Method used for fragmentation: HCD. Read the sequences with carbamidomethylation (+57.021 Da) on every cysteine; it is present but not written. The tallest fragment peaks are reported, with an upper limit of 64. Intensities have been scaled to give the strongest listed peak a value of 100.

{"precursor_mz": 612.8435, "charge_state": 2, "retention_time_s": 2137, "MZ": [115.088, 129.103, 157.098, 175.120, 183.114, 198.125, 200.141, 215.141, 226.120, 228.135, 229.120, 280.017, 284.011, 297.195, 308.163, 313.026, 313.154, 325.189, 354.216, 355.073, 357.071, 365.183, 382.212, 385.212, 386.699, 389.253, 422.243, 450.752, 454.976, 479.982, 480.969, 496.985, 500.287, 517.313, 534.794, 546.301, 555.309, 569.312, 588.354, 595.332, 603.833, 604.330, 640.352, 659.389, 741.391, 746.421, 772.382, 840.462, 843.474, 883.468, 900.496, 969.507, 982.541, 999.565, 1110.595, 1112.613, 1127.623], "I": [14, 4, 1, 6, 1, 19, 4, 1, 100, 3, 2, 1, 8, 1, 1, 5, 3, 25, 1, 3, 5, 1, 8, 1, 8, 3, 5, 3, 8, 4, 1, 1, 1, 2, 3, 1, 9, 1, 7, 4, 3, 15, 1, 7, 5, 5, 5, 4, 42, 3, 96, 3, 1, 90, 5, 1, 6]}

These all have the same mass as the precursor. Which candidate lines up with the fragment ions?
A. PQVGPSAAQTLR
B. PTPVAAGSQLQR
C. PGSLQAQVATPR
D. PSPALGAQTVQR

A, namely PQVGPSAAQTLR. Ion types: b and y; matched: 16 for A, 2 for B, 2 for C and 2 for D.

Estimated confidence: 0.99
Fragment matches:
226.120,b2
900.496,y9
999.565,y10
843.474,y8
325.189,b3
198.125,a2
604.330,precursor-NH3++
555.309,y11-H2O++
382.212,b4
588.354,y5
659.389,y6
175.120,y1
1127.623,y11
1110.595,y11-NH3
746.421,y7
422.243,y8++
200.141,QV-CO internal
129.103,VG-CO internal
228.135,QV internal
603.833,precursor-H2O++
883.468,y9-NH3
313.154,GPSA internal
389.253,y3
450.752,y9++
517.313,y4
365.183,b4-NH3
982.541,y10-NH3
297.195,a3
215.141,TL internal
157.098,VG internal
354.216,a4
308.163,b3-NH3
500.287,y10++